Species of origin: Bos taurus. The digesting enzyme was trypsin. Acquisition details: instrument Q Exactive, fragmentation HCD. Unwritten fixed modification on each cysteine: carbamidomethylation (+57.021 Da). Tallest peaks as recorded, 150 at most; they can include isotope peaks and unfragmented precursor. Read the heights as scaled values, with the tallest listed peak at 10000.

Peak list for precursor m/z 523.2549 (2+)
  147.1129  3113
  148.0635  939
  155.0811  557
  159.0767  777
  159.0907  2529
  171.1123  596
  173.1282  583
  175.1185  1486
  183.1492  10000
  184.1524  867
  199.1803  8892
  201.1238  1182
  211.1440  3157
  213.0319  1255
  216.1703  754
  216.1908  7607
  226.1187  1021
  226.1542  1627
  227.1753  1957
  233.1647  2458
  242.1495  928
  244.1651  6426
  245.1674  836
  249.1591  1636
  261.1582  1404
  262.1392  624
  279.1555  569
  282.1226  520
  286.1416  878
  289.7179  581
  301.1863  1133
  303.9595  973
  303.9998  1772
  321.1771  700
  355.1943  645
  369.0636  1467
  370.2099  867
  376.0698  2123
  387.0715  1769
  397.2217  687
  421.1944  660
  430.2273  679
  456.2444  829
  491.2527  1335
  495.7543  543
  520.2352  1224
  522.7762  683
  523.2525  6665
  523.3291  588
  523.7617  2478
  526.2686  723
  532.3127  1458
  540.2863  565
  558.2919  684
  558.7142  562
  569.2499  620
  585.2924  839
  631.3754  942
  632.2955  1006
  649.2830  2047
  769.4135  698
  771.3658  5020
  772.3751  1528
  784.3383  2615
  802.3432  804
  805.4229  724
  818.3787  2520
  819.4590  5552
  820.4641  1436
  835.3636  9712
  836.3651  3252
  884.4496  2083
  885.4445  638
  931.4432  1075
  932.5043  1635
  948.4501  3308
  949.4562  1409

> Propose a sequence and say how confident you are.
PLWEM(+15.99)EPK
Probability: 99%
Close rivals: none

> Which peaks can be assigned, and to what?
y1 at 147.1129, immonium W at 159.0907, a2 at 183.1492, a2 iso1 at 184.1524, b2 at 211.1440, y2-H2O at 226.1542, y2 at 244.1651, y2 iso1 at 245.1674, y3-H2O at 355.1943, b3 at 397.2217, y4-CH4SO at 456.2444, p-CH4SO++ at 491.2527, p++ at 523.2525, b4 at 526.2686, y5 at 649.2830, y6-CH4SO at 771.3658, y6-CH4SO iso1 at 772.3751, b6-H2O at 784.3383, b6 at 802.3432, y6 at 835.3636, y6 iso1 at 836.3651, y7-CH4SO at 884.4496, y7 at 948.4501, y7 iso1 at 949.4562

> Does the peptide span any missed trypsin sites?
None.

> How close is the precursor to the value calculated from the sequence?
Theory gives m/z 523.2548; the error is then +0.2 ppm.

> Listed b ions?
b2, b3, b4 and b6.

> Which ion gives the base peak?
The ion a2 accounts for m/z 183.1492: the first 2 residues (PL), charge 1+, minus CO.